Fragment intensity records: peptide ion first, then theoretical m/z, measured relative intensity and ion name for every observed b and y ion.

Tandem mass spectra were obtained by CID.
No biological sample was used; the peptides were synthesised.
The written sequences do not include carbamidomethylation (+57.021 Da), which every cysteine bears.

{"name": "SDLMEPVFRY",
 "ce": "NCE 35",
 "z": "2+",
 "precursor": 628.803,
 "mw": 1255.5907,
 "mz": [681.372,538.266,810.414,576.233,941.455,447.191,316.150,527.773,1075.524,338.182,485.251,919.423,772.355,673.286,182.081,471.231,584.319,585.287,1054.539],
 "height": [1.000,0.580,0.520,0.440,0.230,0.210,0.180,0.170,0.160,0.130,0.100,0.090,0.070,0.060,0.040,0.040,0.030,0.030,0.010],
 "ion": ["y5","b9(2+)","y6","b5","y7","b4","b3","y8(2+)","b9","y2","y3","b8","b7","b6","y1","y7(2+)","y4","y9(2+)","y8"]}

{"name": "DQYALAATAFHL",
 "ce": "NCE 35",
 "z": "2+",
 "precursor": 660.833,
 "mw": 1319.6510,
 "mz": [595.285,730.388,588.314,487.266,591.277,843.472,834.399,733.352,1077.573,914.509,478.193,416.229,407.156,269.161,244.093,905.436,1052.505,603.319,539.290,457.758,1189.564],
 "height": [1.000,0.710,0.530,0.440,0.420,0.420,0.340,0.330,0.300,0.290,0.220,0.200,0.170,0.140,0.120,0.110,0.110,0.080,0.030,0.020,0.020],
 "ion": ["b11(2+)","y7","y5","y4","b5","y8","b8","b7","y10","y9","b4","y3","b3","y2","b2","b9","b10","y11(2+)","y10(2+)","y9(2+)","b11"]}

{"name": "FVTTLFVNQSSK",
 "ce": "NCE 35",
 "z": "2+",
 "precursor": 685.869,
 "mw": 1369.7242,
 "mz": [809.415,563.278,562.324,662.347,1124.595,922.503,808.460,1023.547,709.392,321.177,449.235,1050.562,247.144,1137.594,348.192,234.145,1224.626],
 "height": [1.000,0.440,0.330,0.310,0.300,0.180,0.150,0.120,0.100,0.070,0.070,0.070,0.060,0.050,0.040,0.020,0.020],
 "ion": ["y7","y5","b5","y6","y10","b8","b7","y9","b6","y3","y4","b9","b2","b10","b3","y2","b11"]}